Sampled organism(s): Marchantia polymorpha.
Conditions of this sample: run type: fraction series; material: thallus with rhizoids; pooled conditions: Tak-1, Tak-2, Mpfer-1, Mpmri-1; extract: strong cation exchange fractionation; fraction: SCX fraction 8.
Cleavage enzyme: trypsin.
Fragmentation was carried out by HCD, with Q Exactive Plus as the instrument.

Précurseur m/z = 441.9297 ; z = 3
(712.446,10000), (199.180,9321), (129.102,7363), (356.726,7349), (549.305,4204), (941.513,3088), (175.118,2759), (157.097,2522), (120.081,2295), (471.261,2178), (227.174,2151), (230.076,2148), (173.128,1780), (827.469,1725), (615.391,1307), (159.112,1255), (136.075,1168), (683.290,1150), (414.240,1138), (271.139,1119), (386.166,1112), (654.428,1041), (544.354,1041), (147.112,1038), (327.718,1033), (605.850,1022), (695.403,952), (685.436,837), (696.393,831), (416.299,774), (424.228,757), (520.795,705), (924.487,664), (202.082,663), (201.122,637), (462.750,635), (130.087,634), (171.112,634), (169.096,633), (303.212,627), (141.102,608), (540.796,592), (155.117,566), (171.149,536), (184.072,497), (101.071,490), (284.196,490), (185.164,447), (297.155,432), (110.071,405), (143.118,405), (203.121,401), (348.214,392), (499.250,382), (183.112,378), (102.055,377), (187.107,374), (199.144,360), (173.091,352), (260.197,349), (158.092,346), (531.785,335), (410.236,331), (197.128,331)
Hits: {"LLGVNDPAQLKR": "very strong, 99%"}
Mods: none | Elemental formula: C58H102N18O17 | Monoisotopic mass: 1322.7670 Da | Mass error: +0.2 ppm | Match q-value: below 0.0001 | Precursor neutral mass: 1322.767 Da
Annotated peaks: Imm-Q 101.071; int. GV-28 129.102; int. PA-28 141.102; int. LG-28 143.118; int. GV 157.097; y1-17 158.092; int. PA 169.096; int. LG 171.112; y1 175.118; a2 199.180; int. ND-28 202.082; b2 227.174; int. ND 230.076; int. GVN 271.139; b3 284.196; int. PAQ 297.155; y2 303.212; y6-17^2+ 348.214; y6^2+ 356.726; int. GVND 386.166; int. PAQL 410.236; y7^2+ 414.240; y3 416.299; y8-17^2+ 462.750; y8^2+ 471.261; y9^2+ 520.795; y10-17^2+ 540.796; y4 544.354; y10^2+ 549.305; y11^2+ 605.850; y5 615.391; y6 712.446; y7 827.469; y8-17 924.487; y8 941.513